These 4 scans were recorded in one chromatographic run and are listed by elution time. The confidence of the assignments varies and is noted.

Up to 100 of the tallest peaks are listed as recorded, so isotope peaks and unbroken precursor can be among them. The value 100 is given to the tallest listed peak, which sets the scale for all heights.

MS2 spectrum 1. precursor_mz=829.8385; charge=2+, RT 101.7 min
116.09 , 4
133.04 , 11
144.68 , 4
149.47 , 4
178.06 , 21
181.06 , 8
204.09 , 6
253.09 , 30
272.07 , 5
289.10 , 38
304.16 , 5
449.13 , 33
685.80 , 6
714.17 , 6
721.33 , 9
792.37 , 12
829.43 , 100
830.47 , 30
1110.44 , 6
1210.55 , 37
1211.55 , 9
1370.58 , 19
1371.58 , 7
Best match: C[Carbamidomethyl]QC[Carbamidomethyl]PTGYAGLSC[Carbamidomethyl]ER
Estimated probability: 0.90
Alternative assignments: none
Monoisotopic mass: 1657.6647 Da
Intensity explained: 46%
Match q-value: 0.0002
Identified fragments:
133.04: a1
272.07: b2-NH3
289.10: b2
304.16: y2
449.13: b3
685.80: y12²⁺
721.33: y6
792.37: y7
1210.55: y11
1211.55: y11 M+1
1370.58: y12
1371.58: y12 M+1

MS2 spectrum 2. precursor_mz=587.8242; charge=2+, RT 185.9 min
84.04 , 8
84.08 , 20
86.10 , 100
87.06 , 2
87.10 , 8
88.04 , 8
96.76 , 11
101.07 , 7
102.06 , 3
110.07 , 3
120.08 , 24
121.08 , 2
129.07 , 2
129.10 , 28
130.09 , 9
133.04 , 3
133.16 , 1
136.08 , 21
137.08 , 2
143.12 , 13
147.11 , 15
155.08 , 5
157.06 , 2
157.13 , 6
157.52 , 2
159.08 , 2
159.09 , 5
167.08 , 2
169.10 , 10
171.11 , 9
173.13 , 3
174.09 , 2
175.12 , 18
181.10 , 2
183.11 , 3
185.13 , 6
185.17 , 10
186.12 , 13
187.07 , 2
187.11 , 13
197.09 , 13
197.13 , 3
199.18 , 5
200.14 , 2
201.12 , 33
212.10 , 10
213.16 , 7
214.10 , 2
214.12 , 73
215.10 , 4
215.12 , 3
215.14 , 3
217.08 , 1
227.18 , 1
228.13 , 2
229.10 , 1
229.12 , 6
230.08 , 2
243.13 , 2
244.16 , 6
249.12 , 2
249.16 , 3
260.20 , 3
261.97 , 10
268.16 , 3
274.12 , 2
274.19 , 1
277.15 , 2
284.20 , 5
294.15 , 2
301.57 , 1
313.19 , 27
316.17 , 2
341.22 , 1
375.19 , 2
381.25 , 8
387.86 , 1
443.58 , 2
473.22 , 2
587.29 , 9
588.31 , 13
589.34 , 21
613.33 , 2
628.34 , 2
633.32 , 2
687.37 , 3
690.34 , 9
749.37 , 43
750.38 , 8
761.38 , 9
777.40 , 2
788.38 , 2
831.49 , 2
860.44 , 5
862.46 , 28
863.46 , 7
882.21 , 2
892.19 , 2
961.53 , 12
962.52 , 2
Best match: VNVIC[Carbamidomethyl]PAFVR
Estimated probability: 0.95
Alternative assignments: none
Monoisotopic mass: 1173.6328 Da
Intensity explained: 50%
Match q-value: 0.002
Identified fragments:
86.10: immonium L/I
87.06: immonium N
87.10: immonium L/I M+1
120.08: immonium F
121.08: immonium F M+1
133.04: immonium C(cam)
169.10: internal PA
175.12: y1
185.17: internal VI-CO
186.12: a2
197.09: b2-NH3
213.16: internal VI
214.12: b2
215.12: b2 M+1
274.12: internal IC[Carbamidomethyl]
274.19: y2
313.19: b3
316.17: internal PAF
375.19: y6²⁺
749.37: y6
750.38: y6 M+1
862.46: y7
863.46: y7 M+1
961.53: y8
962.52: y8 M+1

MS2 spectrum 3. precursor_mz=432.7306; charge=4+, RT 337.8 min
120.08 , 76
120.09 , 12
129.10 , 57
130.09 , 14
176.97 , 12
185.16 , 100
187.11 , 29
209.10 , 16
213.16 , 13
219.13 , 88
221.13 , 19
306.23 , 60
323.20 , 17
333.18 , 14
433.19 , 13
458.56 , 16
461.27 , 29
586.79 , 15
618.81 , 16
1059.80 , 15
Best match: LVAAHFEADEAIKADK
Estimated probability: 0.90
Alternative assignments: none
Monoisotopic mass: 1726.8890 Da
Intensity explained: 58%
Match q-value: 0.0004
Identified fragments:
120.08: immonium F
129.10: y1-H2O
130.09: y1-NH3
185.16: a2
209.10: internal AH
213.16: b2
323.20: y6²⁺
333.18: y3
458.56: y12³⁺
461.27: y4
618.81: y11²⁺

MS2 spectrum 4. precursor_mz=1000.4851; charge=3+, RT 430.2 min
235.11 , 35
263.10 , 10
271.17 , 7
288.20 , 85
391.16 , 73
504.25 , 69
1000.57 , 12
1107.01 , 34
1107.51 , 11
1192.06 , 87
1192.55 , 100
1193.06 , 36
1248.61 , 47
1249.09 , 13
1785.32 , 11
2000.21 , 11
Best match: DFQLIGITEDYLSLMDDGGEIRDDLR
Estimated probability: 0.60
Alternative assignments: none
Identified fragments:
235.11: a2
263.10: b2
271.17: y2-NH3
288.20: y2
391.16: b3
504.25: b4
1107.01: y19²⁺
1107.51: y19²⁺ M+1
1192.06: y21²⁺
1192.55: y21²⁺ M+1
1193.06: y21²⁺ M+2
1248.61: y22²⁺

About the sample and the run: Organism(s): Trichoplax sp. H2. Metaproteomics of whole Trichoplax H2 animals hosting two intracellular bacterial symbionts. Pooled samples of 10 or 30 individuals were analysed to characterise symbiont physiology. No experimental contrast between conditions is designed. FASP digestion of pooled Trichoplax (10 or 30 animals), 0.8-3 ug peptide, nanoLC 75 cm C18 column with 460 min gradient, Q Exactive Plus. Recorded for this sample: material: whole animals. enzyme=trypsin. The technique used to fragment the peptides was HCD.